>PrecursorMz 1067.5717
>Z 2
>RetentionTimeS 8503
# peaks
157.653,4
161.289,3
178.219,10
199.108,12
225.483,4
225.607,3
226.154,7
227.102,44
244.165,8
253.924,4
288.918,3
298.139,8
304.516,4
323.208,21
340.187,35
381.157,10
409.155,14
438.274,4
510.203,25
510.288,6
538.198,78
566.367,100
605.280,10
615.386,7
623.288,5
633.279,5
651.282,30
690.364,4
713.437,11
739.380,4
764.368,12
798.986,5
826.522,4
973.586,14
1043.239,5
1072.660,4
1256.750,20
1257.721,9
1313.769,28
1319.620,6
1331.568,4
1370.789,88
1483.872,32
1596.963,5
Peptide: C(pyrocam)PAPELLGGPSVFLFPPKPK
How sure: 70%
Neutral mass: 2133.129 Da
Marked peaks: 244.165 y2, 566.367 y5, 713.437 y6, 826.522 y7, 973.586 y8, 1072.660 y9, 1256.750 y11, 1313.769 y12, 1370.789 y13, 1483.872 y14, 1596.963 y15, 798.986 y15^2, 409.155 b4, 538.198 b5, 651.282 b6, 764.368 b7, 226.154 y2-18, 633.279 b6-18, 381.157 a4, 510.203 a5, 623.288 a6, 199.108 PE-28 internal, 227.102 PE internal, 298.139 APE internal, 323.208 PPK internal, 340.187 PEL internal

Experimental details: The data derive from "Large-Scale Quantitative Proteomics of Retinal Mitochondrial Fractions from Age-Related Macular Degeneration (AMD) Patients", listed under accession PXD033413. Source organism: Homo sapiens. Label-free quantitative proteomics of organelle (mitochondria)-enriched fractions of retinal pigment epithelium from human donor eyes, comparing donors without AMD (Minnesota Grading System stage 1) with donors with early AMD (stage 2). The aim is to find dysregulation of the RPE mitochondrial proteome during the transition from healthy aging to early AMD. Sample conditions: material: retinal pigment epithelium, organelle-enriched fraction; clinical group: no AMD (Minnesota Grading System stage 1). Digestion protease: trypsin. Recorded on Orbitrap Fusion Lumos.